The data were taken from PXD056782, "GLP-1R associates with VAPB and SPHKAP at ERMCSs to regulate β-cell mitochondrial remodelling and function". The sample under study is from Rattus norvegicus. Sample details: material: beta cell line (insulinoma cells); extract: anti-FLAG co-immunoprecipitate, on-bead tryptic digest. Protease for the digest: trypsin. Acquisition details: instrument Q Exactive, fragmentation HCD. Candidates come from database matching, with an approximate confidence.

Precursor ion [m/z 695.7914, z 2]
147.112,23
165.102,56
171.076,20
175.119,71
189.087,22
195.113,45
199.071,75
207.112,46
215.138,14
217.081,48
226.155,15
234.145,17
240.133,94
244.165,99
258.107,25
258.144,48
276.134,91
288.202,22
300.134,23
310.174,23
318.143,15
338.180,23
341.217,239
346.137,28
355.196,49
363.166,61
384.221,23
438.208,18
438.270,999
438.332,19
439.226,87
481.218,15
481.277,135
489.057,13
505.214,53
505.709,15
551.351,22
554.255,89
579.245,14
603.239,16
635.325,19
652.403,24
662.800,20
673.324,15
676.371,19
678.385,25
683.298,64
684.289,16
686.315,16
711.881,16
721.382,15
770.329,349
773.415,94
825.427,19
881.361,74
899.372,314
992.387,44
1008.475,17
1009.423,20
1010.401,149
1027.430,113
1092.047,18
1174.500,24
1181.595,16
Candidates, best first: {"ESFQESEDTYR": "secure"}
Molecular formula: C58H83N15O25 | Monoisotopic mass: 1389.5685 Da | Precursor mass error: -0.1 ppm | Share of listed intensity explained: 40% | Cleavages seen: 9 of 10 | Taxon: Rattus norvegicus | Precursor neutral mass: 1389.568 Da
Peak assignments: y1 175.119, a2 189.087, b2-H2O 199.071, b2 217.081, y2 338.180, b3-H2O 346.137, internal-SFQ 363.166, y3 439.226, y8-H2O++ 505.214, y8-NH3++ 505.709, y4 554.255, y9-NH3++ 579.245, b5-H2O 603.239, y5 683.298, y6 770.329, y7-H2O 881.361, y7 899.372, y8-H2O 1009.423, y8-NH3 1010.401, y8 1027.430, y9 1174.500